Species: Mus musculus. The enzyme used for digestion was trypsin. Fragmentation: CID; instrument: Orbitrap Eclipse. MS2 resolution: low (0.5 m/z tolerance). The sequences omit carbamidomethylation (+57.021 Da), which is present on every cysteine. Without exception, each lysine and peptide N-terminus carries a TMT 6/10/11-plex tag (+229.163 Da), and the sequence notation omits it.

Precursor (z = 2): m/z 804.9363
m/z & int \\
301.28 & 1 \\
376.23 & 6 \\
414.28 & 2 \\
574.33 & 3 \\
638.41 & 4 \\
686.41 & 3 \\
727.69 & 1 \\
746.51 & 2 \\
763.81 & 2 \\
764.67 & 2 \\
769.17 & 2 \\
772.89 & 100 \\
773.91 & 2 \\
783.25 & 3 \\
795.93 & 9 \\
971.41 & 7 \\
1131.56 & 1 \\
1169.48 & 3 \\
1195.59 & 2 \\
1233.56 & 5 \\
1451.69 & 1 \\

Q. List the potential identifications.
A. AISGQLGDM[Oxidation]DK
Probability correct: 99%

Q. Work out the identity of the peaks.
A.
301.28  b1
376.23  y1
414.28  b2
638.41  y3
686.41  b5
795.93  prec-H2O++
971.41  b8
1195.59  y9
1233.56  b10

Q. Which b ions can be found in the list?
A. b1, b2, b5, b8 and b10.

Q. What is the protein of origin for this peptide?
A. Protein piccolo (Pclo, Q9QYX7), residues 1052 to 1062.

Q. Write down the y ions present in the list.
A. y1, y3 and y9.

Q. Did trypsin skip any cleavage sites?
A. The peptide contains none.